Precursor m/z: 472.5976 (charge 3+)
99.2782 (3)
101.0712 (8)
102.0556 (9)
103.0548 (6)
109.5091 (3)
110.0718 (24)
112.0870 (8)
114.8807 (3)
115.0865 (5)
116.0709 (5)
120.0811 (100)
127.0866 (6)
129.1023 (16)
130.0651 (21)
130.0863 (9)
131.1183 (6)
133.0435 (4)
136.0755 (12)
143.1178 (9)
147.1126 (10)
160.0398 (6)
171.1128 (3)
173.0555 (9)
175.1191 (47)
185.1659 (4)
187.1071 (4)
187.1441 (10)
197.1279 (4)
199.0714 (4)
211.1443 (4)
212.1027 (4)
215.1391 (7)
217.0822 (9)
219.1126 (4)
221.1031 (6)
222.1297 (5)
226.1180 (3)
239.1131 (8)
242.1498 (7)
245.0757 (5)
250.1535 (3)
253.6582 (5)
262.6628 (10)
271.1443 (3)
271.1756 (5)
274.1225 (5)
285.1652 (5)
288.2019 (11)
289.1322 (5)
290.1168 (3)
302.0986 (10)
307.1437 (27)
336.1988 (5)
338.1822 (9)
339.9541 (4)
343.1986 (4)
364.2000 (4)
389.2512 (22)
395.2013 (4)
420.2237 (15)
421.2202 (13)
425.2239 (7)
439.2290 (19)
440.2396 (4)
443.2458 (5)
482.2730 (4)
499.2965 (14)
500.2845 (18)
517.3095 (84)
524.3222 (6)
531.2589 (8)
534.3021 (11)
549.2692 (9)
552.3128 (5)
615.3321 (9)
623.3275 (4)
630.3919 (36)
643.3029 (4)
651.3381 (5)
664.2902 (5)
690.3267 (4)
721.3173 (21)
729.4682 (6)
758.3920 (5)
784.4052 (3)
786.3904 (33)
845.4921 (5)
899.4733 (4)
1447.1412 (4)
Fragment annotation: {"175.1191": "y1 +R", "288.2019": "y2 +L", "389.2512": "y3 +T", "517.3095": "y4 +Q", "630.3919": "y5 +I", "729.4682": "y6 +V", "285.1652": "b2 +[Carbamidomethyl]-RA", "786.3904": "b6", "899.4733": "b7 +I", "271.1756": "y2-NH3", "499.2965": "y4-H2O", "500.2845": "y4-NH3", "250.1535": "y4-H2O^2", "758.3920": "a6", "343.1986": "int. IQT", "101.0712": "immonium Q", "112.0870": "immonium R-NH3"}
ID: [Carbamidomethyl]-RAWTDVIQTLR [65%]; alternatively another sequence or form [35%]
Observed mass: 1414.771 Da

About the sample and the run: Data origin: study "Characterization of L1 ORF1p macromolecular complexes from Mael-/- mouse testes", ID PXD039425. Organism of origin: Mus musculus. Conditions of this sample: strain: C57BL/6; material: testis extract; genotype: Mael knockout; time: 3 months of age; treatment: anti-ORF1p immunoprecipitation; extract: 300 mM KCl wash; rnase treatment: none. The proteins underwent trypsin digestion. Recorded with HCD fragmentation (instrument: Q Exactive).